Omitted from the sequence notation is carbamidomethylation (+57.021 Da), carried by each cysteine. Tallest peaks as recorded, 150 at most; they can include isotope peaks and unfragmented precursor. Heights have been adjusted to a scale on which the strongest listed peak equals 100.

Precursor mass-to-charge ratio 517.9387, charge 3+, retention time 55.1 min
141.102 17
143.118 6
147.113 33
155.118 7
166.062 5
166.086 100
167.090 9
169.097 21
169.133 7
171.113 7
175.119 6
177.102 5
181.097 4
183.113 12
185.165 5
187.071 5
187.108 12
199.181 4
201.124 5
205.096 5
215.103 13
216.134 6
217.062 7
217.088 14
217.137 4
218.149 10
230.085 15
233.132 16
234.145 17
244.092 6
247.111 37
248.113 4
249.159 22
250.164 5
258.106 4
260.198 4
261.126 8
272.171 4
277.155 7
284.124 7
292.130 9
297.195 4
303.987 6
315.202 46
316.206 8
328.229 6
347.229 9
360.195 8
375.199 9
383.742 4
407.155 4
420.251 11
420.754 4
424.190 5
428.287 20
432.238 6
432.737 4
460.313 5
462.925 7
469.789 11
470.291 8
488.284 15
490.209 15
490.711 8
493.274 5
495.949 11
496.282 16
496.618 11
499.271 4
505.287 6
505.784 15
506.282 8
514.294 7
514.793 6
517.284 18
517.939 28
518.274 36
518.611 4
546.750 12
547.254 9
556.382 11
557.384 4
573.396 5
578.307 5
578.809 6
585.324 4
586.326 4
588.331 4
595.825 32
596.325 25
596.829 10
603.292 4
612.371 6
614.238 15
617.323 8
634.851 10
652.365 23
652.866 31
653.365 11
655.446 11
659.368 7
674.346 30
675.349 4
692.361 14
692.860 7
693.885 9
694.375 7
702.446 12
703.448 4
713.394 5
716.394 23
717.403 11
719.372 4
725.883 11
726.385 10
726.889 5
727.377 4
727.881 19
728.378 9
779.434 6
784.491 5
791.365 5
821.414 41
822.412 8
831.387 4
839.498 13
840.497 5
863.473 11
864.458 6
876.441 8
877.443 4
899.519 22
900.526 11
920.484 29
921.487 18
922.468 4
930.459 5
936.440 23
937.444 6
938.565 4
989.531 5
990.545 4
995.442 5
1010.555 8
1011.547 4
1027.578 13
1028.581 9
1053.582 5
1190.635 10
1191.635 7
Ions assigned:
147.11,y(1) +K
234.15,y(2) +S
347.23,y(3) +L
460.31,y(4) +L
573.40,y(5) +L
702.45,y(6) +E
839.50,y(7) +H
420.25,y(7) 2+
938.57,y(8) +V
469.79,y(8) 2+
1053.58,y(9) +D
634.85,y(11) 2+ +SQ
692.36,y(12) 2+ +D
727.88,y(13) 2+ +A
169.10,b(2) +PA
284.12,b(3) +D
614.24,b(6) +SQD
490.21,b(9) 2+ +VHE
546.75,b(10) 2+ +L
603.29,b(11) 2+ +L
216.13,y(2)-H2O
719.37,y(13)-NH3 2+
141.10,a(2)
517.94,p 3+
493.27,int HELL
420.75,y(7) 2+ isotope
470.29,y(8) 2+ isotope
490.71,b(9) 2+ isotope
518.27,p 3+ isotope
518.61,p 3+ 2nd isotope
547.25,b(10) 2+ isotope
692.86,y(12) 2+ isotope
703.45,y(6) isotope
728.38,y(13) 2+ isotope
840.50,y(7) isotope
Candidates:
* PADSQDVHELLLSK (confidence 99%)
PTMs: none; Elemental formula: C67H110N18O24; Calculated monoisotopic mass: 1550.7940 Da; Precursor error: +0.2 ppm; Explained intensity: 24%; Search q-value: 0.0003; Protein: Structural maintenance of chromosomes flexible hinge domain-containing protein 1 (SMCHD1, A0AAA9RTW0); Neutral mass: 1550.794 Da; Order not shown by the fragments: S4-Q5

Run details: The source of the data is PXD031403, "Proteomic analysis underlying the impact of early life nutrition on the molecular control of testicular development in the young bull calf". Sample: Bos taurus. Experimental condition: material: testes parenchyma. Proteins were proteolysed with trypsin. Recorded with HCD fragmentation (instrument: Q Exactive).